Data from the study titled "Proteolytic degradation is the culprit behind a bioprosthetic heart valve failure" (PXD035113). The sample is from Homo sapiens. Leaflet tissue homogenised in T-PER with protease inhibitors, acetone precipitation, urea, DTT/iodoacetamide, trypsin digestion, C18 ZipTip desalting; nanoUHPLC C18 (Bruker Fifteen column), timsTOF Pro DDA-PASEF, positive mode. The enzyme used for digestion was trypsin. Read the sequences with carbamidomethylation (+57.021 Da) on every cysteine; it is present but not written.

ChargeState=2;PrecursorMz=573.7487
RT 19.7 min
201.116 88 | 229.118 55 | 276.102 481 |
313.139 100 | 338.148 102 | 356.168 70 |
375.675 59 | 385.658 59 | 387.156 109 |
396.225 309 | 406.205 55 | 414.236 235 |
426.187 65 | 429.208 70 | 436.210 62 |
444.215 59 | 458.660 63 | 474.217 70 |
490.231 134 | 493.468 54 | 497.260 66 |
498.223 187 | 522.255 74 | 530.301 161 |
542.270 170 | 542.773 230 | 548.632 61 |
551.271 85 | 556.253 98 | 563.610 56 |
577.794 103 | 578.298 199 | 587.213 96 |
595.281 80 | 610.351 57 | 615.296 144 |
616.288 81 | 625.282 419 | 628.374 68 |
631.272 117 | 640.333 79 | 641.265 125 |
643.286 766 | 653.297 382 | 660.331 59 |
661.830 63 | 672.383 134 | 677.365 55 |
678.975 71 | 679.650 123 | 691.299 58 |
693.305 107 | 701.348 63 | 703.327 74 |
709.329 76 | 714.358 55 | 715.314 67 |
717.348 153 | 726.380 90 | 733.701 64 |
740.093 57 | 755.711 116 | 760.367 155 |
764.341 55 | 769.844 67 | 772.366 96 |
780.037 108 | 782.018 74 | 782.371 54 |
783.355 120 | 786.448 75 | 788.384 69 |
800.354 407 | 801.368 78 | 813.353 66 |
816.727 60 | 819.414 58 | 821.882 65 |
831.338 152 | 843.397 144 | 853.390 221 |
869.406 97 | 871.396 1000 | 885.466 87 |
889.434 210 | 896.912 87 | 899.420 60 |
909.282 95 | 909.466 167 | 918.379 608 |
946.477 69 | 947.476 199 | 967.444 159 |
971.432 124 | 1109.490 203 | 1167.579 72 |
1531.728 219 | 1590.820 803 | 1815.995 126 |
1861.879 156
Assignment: DLSEAHFAPC
Confidence: high, 99%
Bond coverage: 6 of 9 | From protein: Insulin-like growth factor-binding protein complex acid labile subunit (IGFALS, P35858) | Neutral mass: 1145.483 Da
Ions assigned:
mz,ion
229.118,b2
276.102,y2
338.148,internal EAH
498.223,b5-H2O
631.272,y5
653.297,b6
772.366,a7
800.354,b7
831.338,y7
843.397,a8
853.390,b8-H2O
871.396,b8
918.379,y8